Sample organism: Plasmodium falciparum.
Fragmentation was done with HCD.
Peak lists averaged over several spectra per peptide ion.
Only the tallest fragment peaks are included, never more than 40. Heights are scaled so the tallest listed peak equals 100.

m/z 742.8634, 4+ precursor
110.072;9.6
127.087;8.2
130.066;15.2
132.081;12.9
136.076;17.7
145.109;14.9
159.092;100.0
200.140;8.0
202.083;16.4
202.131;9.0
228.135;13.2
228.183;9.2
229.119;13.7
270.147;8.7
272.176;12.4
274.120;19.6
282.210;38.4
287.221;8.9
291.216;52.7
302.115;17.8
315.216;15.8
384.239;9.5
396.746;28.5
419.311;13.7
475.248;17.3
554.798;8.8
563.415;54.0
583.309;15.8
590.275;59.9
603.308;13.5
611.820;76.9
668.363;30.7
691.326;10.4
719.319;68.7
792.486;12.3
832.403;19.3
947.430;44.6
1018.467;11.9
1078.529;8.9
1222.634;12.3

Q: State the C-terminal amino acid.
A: K (lysine).

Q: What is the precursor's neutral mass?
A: Taking the proton mass 1.00728 off the m/z and then multiplying by 4 gives 2967.424 Da.

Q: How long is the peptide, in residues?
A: It has 23 residues.

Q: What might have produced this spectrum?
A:
1. [+144.1021]-GIC[+57.0215]DELDASNLDWLGGSNDNDK[+144.1021]K[+144.1021] (prob. 99%)

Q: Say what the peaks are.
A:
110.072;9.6 [?]
127.087;8.2 [?]
130.066;15.2 [?]
132.081;12.9 [?]
136.076;17.7 [?]
145.109;14.9 [whole tag]
159.092;100.0 [imm(W)]
200.140;8.0 [NL-CO internal]
202.083;16.4 [SN internal]
202.131;9.0 [b1]
228.135;13.2 [NL internal]
228.183;9.2 [?]
229.119;13.7 [LD internal]
270.147;8.7 [?]
272.176;12.4 [?]
274.120;19.6 [IC[+57.0215] internal]
282.210;38.4 [y2²⁺]
287.221;8.9 [a2]
291.216;52.7 [y1]
302.115;17.8 [DW internal]
315.216;15.8 [b2]
384.239;9.5 [?]
396.746;28.5 [y4²⁺]
419.311;13.7 [?]
475.248;17.3 [b3]
554.798;8.8 [y7²⁺]
563.415;54.0 [y2]
583.309;15.8 [y8²⁺]
590.275;59.9 [b4]
603.308;13.5 [y9-NH3²⁺]
611.820;76.9 [y9²⁺]
668.363;30.7 [y10²⁺]
691.326;10.4 [a5]
719.319;68.7 [b5]
792.486;12.3 [y4]
832.403;19.3 [b6]
947.430;44.6 [b7]
1018.467;11.9 [b8]
1078.529;8.9 [?]
1222.634;12.3 [y9]

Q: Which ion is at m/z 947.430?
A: m/z 947.430: b7, the first 7 residues (GICDELD), charge 1+.

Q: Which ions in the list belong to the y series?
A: y1, y2, y4, y7, y8, y9 and y10.

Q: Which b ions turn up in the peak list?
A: b1, b2, b3, b4, b5, b6, b7 and b8.